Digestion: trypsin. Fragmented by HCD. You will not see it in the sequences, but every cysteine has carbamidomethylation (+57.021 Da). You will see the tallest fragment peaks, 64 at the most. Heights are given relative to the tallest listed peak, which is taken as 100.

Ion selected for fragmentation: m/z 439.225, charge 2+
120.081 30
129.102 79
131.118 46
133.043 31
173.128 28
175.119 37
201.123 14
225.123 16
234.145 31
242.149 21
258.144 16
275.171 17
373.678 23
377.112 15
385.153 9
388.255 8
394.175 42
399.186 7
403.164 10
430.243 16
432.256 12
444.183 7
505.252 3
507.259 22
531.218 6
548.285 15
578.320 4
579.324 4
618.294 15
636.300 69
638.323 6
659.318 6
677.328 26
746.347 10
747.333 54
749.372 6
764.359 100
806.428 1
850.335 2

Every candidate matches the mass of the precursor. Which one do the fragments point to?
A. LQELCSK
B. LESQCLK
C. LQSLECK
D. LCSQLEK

Result: A, LQELCSK. b and y ion matches: 6 for A, 2 for B, 3 for C and 1 for D.

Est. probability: 99%
Peak annotations: 129.102: y1-H2O | 133.043: immonium C(cam) | 225.123: b2-NH3 | 234.145: y2 | 242.149: b2 | 373.678: y6-H2O(2+) | 385.153: int(ELC-H2O) | 394.175: y3 | 403.164: int(ELC) | 507.259: y4 | 531.218: int(QELC) | 618.294: y5-H2O | 636.300: y5 | 746.347: y6-H2O | 747.333: y6-NH3 | 764.359: y6